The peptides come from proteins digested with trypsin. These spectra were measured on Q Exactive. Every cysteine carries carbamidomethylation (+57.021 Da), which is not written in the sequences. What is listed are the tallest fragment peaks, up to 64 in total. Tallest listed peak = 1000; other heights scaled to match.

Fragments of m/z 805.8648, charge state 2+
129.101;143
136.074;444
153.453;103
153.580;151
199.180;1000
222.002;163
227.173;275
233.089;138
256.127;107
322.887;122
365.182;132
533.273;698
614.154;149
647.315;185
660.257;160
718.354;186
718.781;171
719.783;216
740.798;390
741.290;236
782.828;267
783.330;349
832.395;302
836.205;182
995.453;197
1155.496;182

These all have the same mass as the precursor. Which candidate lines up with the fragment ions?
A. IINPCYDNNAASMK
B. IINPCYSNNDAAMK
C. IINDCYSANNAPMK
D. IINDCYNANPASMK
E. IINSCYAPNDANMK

Option: D; peptide: IINDCYNANPASMK.

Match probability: 0.99
What each peak is:
129.10	y1-H2O
136.07	immonium Y
199.18	a2
227.17	b2
256.13	int(PAS)
365.18	y3
533.27	y5
647.32	y6
718.35	y7
832.40	y8
995.45	y9
1155.50	y10